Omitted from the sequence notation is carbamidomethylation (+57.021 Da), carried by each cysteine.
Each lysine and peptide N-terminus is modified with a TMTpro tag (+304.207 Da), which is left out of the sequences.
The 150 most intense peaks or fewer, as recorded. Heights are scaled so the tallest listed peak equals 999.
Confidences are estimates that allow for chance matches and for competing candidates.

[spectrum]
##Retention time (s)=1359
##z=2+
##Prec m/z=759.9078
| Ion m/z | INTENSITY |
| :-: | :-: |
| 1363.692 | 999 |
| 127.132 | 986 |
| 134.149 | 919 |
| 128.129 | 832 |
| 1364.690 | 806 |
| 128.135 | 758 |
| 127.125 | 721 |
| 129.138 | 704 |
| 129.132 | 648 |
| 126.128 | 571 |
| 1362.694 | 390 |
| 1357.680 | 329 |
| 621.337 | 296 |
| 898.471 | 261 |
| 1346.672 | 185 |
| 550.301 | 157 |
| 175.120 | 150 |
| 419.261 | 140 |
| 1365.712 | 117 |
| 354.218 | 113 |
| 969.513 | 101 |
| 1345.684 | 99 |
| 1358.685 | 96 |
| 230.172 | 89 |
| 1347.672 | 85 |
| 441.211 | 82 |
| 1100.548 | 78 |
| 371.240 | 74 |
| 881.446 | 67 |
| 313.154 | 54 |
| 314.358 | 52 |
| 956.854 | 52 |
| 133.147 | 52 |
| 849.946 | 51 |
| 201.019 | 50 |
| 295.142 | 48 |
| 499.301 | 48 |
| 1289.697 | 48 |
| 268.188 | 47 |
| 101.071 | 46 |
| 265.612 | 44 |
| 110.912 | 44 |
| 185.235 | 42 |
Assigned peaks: 175.120: y1 +R, 371.240: y3 +PV, 898.471: y8, 969.513: y9 +A, 1100.548: y10 +M, 419.261: b1 +N, 550.301: b2 +M, 621.337: b3 +A, 354.218: y3-NH3, 881.446: y8-NH3, 295.142: int. PSQ-H2O, 313.154: int. PSQ, 441.211: int. PSQQ, 101.071: Imm-Q, 126.128: tag reporter, 127.125: tag reporter, 127.132: tag reporter, 128.129: tag reporter, 128.135: tag reporter, 129.132: tag reporter, 129.138: tag reporter, 133.147: tag reporter, 134.149: tag reporter
Sequence: NMAPSQQSPVR
Confidence in the match: confident, 99%
Elemental formula: C57[13C]7H108N18[15N]2O20S
Calculated mass: 1517.7945 Da
Bond coverage: 5 of 10
Source protein: Abl interactor 2 (Abi2, P62484)
Organism: Mus musculus
Precursor neutral mass: 1517.801 Da
Order not fixed by the main ion series: P4-S8, P9-V10

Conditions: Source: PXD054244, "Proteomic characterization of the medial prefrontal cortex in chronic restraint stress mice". The sample is from Mus musculus. Proteolysis: trypsin. Recorded on Orbitrap Fusion Lumos.